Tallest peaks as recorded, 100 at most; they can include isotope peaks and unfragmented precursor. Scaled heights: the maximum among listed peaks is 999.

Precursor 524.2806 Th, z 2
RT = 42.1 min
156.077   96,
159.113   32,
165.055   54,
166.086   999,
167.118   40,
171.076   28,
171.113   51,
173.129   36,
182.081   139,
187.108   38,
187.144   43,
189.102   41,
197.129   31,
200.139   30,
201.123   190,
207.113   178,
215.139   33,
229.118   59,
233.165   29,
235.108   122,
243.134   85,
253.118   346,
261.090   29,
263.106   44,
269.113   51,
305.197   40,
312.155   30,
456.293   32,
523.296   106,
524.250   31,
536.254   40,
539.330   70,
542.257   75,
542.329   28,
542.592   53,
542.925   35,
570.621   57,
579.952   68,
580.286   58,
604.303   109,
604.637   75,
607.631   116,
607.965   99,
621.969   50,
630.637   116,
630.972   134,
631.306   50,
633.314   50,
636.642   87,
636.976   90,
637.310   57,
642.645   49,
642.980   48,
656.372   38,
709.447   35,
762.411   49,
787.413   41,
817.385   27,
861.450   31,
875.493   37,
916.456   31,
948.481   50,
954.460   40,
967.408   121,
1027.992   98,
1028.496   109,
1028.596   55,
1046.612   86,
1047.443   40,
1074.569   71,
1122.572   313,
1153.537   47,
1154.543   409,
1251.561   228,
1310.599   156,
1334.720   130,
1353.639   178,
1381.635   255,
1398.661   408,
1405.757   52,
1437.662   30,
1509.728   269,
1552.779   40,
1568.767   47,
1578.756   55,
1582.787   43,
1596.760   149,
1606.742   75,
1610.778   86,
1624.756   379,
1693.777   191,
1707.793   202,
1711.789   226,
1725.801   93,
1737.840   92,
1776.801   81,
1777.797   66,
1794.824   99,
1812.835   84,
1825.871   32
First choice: VSKQVNMEL, probability 90%
Mass error: +3.4 ppm
Intensity explained: 4%
Species: Homo sapiens
Fragment matches:
861.450	y7
948.481	y8
187.108	b2
542.329	b5
656.372	b6
787.413	b7
916.456	b8
243.134	y2-H2O
159.113	a2

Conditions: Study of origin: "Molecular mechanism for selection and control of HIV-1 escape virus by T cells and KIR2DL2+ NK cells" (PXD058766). Species in the dataset: Homo sapiens and Human immunodeficiency virus 1. Conditions of this sample: strain: CD4.221-C*12:02; material: B lymphoblastoid cells; treatment: HIV-1 NL4-3 PolV472A infection; genotype: virus Pol V472A mutant; time: 3 days post infection; extract: HLA class I peptides (W6/32 immunoprecipitation); fraction: odd fraction pool. The analysis was done without digesting the sample with a protease. The mass spectrometer was Q Exactive HF.